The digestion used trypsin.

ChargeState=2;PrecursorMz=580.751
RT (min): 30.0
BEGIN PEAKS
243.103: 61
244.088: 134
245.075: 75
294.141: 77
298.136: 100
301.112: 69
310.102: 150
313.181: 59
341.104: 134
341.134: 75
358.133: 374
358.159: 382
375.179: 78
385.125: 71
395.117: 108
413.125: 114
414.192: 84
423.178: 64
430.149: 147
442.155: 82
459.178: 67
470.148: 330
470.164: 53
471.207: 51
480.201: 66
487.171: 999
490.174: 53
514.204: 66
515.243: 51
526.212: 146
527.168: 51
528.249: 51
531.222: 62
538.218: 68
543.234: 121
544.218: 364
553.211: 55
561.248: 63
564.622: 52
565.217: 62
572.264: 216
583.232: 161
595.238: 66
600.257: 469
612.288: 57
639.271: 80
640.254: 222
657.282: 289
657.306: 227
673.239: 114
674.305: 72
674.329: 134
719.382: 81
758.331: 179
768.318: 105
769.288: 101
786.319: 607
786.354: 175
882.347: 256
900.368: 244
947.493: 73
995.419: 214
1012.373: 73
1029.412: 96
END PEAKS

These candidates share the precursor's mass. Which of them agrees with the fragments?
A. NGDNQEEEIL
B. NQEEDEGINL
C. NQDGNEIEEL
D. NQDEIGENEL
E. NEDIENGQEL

Candidate D, NQDEIGENEL.

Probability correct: 98%
Assigned peaks: 487.171 is b4, 786.319 is b7, 600.257 is b5, 358.159 is y3-17, 358.133 is b3, 544.218 is y5-17, 470.148 is b4-17, 657.282 is b6, 882.347 is b8-18, 900.368 is b8, 657.306 is y6-17, 640.254 is b6-17, 572.264 is a5, 758.331 is a7, 583.232 is b5-17, 341.104 is b3-17, 674.329 is y6, 543.234 is y5-18, 769.288 is b7-17, 1029.412 is b9, 414.192 is int. IGEN, 639.271 is b6-18, 245.075 is int. DE, 1012.373 is b9-17, 301.112 is int. GEN, 459.178 is a4, 561.248 is y5, 243.103 is b2